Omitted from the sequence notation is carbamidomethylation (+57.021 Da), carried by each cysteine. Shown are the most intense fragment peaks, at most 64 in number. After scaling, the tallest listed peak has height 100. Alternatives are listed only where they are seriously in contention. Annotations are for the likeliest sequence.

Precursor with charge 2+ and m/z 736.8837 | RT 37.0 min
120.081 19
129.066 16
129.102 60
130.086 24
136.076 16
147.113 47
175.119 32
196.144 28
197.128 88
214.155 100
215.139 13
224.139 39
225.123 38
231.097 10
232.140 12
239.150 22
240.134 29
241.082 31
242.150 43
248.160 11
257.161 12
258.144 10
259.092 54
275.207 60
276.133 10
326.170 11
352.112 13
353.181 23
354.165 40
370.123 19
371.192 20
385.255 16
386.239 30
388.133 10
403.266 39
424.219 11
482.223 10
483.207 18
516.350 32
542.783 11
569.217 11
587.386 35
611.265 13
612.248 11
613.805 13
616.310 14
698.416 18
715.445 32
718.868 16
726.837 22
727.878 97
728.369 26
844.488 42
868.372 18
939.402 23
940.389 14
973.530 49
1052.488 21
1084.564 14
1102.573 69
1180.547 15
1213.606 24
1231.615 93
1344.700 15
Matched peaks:
ion	m/z
y1+ +K	147.113
y2+ +K	275.207
y3+ +Q	403.266
y4+ +L	516.350
y5+ +A	587.386
y6+ +Q	715.445
y7+ +Q(deam)	844.488
y8+ +E	973.530
y9+ +E	1102.573
y10+ +E	1231.615
y10++	616.310
y11+ +L	1344.700
b2+ +QL	242.150
b3+ +E	371.192
y1-H2O+	129.102
y1-NH3+	130.086
y3-H2O+	385.255
y3-NH3+	386.239
y6-NH3+	698.416
y9-H2O+	1084.564
y9-H2O++	542.783
y10-H2O+	1213.606
b2-H2O+	224.139
b2-NH3+	225.123
b3-H2O+	353.181
b3-NH3+	354.165
b4-H2O+	482.223
b4-NH3+	483.207
b5-H2O+	611.265
b5-NH3+	612.248
b7-H2O+	868.372
b8-H2O+	939.402
b8-NH3+	940.389
b9-H2O+	1052.488
b10-H2O+	1180.547
a2+	214.155
p-H2O++	727.878
p-NH3++	728.369
internal-EE-CO	231.097
internal-EE-H2O	241.082
internal-QK	257.161
internal-EE	259.092
internal-EEE-H2O	370.123
internal-EEE	388.133
Likeliest peptide: QLEEEQ(deam)QALQKK (0.98)
PTMs: deamidation on Q6
Molecular formula: C62H105N17O24
Calculated mass: 1471.7518 Da
Precursor mass error: +0.7 ppm
Explained intensity: 78%
Protein: Tropomyosin beta chain (TPM2, P07951)

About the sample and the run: Source species: Homo sapiens. Conditions of this sample: clinical group: histologically normal; time: adult; material: gallbladder; extract: basic reversed-phase peptide fractionation; method: basic reversed-phase fractionation, LTQ Orbitrap Elite; fraction: 09. enzyme=trypsin. Ions fragmented via HCD.